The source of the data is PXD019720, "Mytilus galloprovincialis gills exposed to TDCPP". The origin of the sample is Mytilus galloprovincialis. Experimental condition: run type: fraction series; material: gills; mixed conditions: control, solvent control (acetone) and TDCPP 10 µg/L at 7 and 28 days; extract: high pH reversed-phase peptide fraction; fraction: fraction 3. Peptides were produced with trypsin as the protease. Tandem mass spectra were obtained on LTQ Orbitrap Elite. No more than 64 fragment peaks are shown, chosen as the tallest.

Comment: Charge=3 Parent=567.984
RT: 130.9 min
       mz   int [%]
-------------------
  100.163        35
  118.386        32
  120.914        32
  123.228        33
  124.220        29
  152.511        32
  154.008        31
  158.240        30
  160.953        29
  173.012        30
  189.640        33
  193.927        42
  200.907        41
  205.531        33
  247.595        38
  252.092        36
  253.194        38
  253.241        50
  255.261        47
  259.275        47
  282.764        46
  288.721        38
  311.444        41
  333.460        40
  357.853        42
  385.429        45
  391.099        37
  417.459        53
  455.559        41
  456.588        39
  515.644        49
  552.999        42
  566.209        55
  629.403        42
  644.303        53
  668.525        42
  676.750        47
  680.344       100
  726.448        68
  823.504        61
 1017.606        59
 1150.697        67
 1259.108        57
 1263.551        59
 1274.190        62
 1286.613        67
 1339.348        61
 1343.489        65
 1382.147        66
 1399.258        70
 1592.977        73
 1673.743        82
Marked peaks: {"680.344": "b4", "726.448": "y6", "823.504": "y7", "629.403": "y5"}
Top hit: (tmt)-ETYGAQPPVELLR, 0.90
Modifications: a TMT 6/10/11-plex tag on the N-terminus; Chemical formula: C74[13C]4H125N18[15N]O23; Explained intensity: 11%; Cleavages seen: 4 of 12; Organism: Mytilus galloprovincialis; Observed mass: 1700.930 Da